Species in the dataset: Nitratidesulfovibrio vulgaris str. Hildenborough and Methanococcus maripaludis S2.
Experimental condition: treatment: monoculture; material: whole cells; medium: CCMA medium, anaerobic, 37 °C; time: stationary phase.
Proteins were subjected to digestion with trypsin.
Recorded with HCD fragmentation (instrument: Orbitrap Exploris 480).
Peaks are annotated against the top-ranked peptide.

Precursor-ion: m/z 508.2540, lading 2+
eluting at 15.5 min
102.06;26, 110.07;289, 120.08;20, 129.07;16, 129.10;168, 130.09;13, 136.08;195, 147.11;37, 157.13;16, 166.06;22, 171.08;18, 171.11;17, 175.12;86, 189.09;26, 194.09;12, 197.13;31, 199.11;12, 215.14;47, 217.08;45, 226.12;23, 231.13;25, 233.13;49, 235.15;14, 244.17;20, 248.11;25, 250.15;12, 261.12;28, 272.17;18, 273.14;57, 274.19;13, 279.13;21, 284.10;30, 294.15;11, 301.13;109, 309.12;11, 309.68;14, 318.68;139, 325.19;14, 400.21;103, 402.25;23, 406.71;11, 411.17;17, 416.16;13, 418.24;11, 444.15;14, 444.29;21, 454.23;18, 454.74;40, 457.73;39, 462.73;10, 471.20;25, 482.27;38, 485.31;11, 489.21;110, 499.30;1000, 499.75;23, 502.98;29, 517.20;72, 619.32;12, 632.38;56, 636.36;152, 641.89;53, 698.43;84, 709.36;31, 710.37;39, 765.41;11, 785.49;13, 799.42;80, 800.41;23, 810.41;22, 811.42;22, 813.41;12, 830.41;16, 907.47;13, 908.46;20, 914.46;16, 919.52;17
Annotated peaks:
110.07: imm(H)
136.08: imm(Y)
175.12: y1
189.09: a2
217.08: b2
226.12: int. PQ
250.15: y4(2+)
273.14: int. YH-CO
274.19: y2
301.13: int. YH
318.68: y5(2+)
325.19: int. PQV
400.21: y6(2+)
402.25: y3
416.16: int. DYH
457.73: y7(2+)
482.27: y4-NH3
489.21: a4
499.30: y4
517.20: b4
636.36: y5
799.42: y6
914.46: y7
ID: TDYHPQVR
P(correct): 99%
Elemental formula: C44H66N14O14
Calculated mass: 1014.4883 Da
Backbone bonds with an ion: 7 of 7
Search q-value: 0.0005
Taxon: Methanococcus maripaludis